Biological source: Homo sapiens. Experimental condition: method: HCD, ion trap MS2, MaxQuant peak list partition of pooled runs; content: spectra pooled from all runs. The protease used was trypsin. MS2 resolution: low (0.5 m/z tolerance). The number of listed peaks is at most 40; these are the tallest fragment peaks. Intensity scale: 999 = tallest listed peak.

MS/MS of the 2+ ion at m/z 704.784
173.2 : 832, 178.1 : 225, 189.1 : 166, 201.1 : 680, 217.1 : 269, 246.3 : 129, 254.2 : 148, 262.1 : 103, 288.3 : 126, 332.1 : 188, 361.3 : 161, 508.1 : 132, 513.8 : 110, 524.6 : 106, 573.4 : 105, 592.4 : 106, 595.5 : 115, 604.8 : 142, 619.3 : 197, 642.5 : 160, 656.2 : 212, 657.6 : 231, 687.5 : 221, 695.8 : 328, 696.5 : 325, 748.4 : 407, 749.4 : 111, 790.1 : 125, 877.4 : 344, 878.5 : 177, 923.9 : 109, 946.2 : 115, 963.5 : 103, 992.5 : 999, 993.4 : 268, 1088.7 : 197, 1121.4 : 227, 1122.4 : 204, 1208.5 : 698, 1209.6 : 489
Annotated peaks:
mz,ion
246.3,y_2
361.3,y_3
619.3,y_5
748.4,y_6
877.4,y_7
992.5,y_8
1121.4,y_9
1208.5,y_10
604.8,y_10(2+)
201.1,b_2
288.3,b_3
173.2,a_2
695.8,precursor-H2O(2+)
749.4,y_6 13C
878.5,y_7 13C
993.4,y_8 13C
1122.4,y_9 13C
1209.6,y_10 13C
Ranked matches:
1. AESEDEEEEDVK (confidence 99%)
Share of listed intensity explained: 65%
Backbone bonds with an ion: 8 of 11
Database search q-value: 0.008
Species: Homo sapiens
Measured neutral mass: 1407.553 Da